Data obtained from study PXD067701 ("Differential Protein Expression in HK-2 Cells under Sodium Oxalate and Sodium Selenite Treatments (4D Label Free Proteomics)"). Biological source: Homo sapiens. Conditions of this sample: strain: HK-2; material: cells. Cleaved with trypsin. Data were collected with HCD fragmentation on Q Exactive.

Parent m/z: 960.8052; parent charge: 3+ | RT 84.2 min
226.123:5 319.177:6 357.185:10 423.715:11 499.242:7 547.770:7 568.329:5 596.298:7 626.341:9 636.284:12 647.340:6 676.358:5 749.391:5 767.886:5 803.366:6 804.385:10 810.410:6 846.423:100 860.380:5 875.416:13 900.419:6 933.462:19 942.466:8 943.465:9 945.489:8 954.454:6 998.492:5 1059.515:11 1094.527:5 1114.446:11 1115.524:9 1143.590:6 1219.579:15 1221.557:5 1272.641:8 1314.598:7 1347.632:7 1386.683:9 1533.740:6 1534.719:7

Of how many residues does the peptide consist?
24 residues long.

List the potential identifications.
{"YYLVHQEPLENFQC[Carbamidomethyl]NVPLGMESGR": "99%"}

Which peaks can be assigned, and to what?
y3 319.177, y6 636.284, y8 846.423, y8^2 423.715, y9 945.489, y10 1059.515, y11 1219.579, y12 1347.632, b5 676.358, b7 933.462, b9 1143.590, b10 1272.641, b11 1386.683, b12 1533.740, y15-H2O^2 860.380, y19-NH3^2 1094.527

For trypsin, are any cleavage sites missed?
None present.